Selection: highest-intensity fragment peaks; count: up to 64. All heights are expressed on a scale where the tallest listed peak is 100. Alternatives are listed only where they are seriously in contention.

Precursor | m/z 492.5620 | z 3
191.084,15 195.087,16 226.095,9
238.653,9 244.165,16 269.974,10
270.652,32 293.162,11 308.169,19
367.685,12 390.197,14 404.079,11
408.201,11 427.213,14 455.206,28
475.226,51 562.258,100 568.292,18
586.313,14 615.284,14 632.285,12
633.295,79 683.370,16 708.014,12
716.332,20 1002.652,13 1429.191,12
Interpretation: LGHM(+15.99)IQM(+15.99)ASGNER
Match probability: 99%
Mods: oxidation on M4 and oxidation on M7; Elemental formula: C58H98N20O21S2; Calculated monoisotopic mass: 1474.6657 Da; Mass error: -1.0 ppm; Explained intensity: 61%; Bonds covered: 6 of 12; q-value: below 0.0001; Source protein: Riboflavin biosynthesis protein RibBA (ribBA, Q8KC35); Taxon: Chlorobaculum tepidum; Stretches of unproven order: L1-H3, Q6-M7, G10-R13
Assignments: 562.258 = y5; 633.295 = y6; 475.226 = y4; 455.206 = b4; 716.332 = y7-CH4SO; 308.169 = b3; 568.292 = b5; 195.087 = GH internal; 615.284 = y6-H2O; 427.213 = a4

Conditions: Source species: Chlorobaculum tepidum TLS. Proteins were subjected to digestion with trypsin. Fragment ions were generated by HCD.